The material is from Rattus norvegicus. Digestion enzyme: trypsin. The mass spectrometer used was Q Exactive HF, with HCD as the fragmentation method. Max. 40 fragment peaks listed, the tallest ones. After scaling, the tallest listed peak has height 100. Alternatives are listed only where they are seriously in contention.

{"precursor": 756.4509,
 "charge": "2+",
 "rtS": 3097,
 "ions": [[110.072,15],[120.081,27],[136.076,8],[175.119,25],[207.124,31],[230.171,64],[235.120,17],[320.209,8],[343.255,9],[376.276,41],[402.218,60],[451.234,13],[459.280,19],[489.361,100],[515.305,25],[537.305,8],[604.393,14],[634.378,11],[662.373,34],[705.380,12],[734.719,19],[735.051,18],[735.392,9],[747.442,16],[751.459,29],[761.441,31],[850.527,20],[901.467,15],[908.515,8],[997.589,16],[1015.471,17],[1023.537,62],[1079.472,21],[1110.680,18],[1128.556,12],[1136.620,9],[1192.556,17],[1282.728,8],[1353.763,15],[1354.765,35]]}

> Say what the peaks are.
y1 +K[TMT6plex]: 376.276
y2 +L: 489.361
y3 +D: 604.393
y4 +F: 751.459
y5 +V: 850.527
y6 +F: 997.589
y7 +L: 1110.680
b2 +[TMT6plex]-GD: 402.218
b3 +L: 515.305
b4 +F: 662.373
b5 +V: 761.441
b6 +F: 908.515
b7 +D: 1023.537
b8 +L: 1136.620
a4: 634.378
prec-H2O++: 747.442
imm F: 120.081
whole tag: 230.171

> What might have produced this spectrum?
[TMT6plex]-GDLFVFDLK[TMT6plex] (prob. 0.99)

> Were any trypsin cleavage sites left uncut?
No site was missed.

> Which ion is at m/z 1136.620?
m/z 1136.620 represents b8, namely the first 8 residues (GDLFVFDL), charge 1+.

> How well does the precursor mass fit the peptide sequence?
The expected m/z is 756.4473, making the error +4.7 ppm.